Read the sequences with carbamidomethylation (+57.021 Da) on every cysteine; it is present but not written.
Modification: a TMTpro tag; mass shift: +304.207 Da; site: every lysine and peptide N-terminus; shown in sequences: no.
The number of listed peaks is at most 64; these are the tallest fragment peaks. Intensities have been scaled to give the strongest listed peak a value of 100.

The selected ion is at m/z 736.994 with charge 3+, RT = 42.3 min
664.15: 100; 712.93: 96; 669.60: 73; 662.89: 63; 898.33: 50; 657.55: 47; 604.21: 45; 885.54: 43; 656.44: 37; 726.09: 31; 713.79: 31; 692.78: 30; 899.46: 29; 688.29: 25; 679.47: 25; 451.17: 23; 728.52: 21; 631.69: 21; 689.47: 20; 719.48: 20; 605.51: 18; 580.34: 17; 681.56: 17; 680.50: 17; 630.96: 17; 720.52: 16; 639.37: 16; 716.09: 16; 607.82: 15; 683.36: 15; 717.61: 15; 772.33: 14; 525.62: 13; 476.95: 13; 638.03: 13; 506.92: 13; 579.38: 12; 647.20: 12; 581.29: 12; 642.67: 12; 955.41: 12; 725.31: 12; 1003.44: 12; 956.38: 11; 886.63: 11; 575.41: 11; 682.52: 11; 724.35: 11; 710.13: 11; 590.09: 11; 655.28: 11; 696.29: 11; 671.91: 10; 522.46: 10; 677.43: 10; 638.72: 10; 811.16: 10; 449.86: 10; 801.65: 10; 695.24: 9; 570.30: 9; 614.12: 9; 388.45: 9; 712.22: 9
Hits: {"LADMYGGM(+15.99)DS(+79.97)DKDS": "fairly high, 85%"}
Mods: oxidation on M8 and phosphorylation on S10
Calculated monoisotopic mass: 2207.9613 Da
From protein: Cadherin-6 (Cdh6, P97326)
Residues: 777-790
Species: Mus musculus
Measured neutral mass: 2207.960 Da
Interpreted peaks: {"506.92": "b7++", "580.34": "b8++", "604.21": "b3", "638.03": "b9++", "656.44": "y9++", "898.33": "b5", "899.46": "b5 13C", "955.41": "b6", "1003.44": "b13-H3PO4++"}

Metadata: The analysed material came from Mus musculus. Protein digestion was performed with Lys-C. Peptides were fragmented with CID. Fragments were measured at unit resolution, so match them within 0.5 m/z.